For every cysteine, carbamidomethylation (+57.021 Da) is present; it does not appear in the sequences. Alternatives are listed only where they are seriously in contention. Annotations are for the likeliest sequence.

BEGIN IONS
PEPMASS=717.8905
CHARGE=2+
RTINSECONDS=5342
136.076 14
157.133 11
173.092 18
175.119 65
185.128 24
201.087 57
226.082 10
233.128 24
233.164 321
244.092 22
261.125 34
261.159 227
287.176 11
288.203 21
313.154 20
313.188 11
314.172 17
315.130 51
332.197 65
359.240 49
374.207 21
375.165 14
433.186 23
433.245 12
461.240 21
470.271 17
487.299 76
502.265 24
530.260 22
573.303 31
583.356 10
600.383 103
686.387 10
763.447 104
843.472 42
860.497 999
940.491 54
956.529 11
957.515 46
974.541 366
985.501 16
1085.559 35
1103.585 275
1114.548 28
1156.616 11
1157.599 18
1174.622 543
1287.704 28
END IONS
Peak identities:
  175.119 y1+ +R
  288.203 y2+ +L
  359.240 y3+ +A
  487.299 y4+ +Q
  600.383 y5+ +L
  763.447 y6+ +Y
  860.497 y7+ +P
  974.541 y8+ +N
  1103.585 y9+ +E
  1174.622 y10+ +A
  1287.704 y11+ +L
  261.159 b2+ +FL
  332.197 b3+ +A
  461.240 b4+ +E
  470.271 y4-NH3+
  583.356 y5-NH3+
  843.472 y7-NH3+
  957.515 y8-NH3+
  1156.616 y10-H2O+
  1157.599 y10-NH3+
  233.164 a2+
  433.245 a4+
  157.133 int(LA-CO)
  173.092 int(AE-CO)
  185.128 int(LA)
  201.087 int(AE)
  226.082 int(EN-H2O)
  233.128 int(PY-CO)
  244.092 int(EN)
  261.125 int(PY)
  313.188 int(LQA)
  314.172 int(LAE)
  315.130 int(AEN)
  374.207 int(PYL)
  375.165 int(NPY)
  502.265 int(PYLQ)
  573.303 int(PYLQA)
  686.387 int(PYLQAL)
  136.076 Imm-Y
Best match: FLAENPYLQALR
Chance of being right: 0.99
Elemental formula: C67H103N17O18
Calculated mass: 1433.7667 Da
Error: -0.2 ppm
Intensity explained: 95%
Cleavages seen: 11 of 11
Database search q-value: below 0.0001
From protein: Cytochrome c oxidase subunit 4 (g.12191, A0A1B6GJI5)
Precursor neutral mass: 1433.766 Da
Stretches of unproven order: none

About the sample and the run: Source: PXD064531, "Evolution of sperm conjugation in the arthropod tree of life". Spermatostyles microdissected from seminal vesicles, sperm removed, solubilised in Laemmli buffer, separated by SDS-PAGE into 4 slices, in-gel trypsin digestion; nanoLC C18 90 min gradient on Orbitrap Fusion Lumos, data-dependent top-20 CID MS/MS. Sample details: organism: Cuerna striata; material: spermatostyles (pooled from several males); extract: SDS-PAGE gel slice, in-gel tryptic digest; fraction: gel slice 4. Digested with trypsin. Recorded on Orbitrap Fusion Lumos.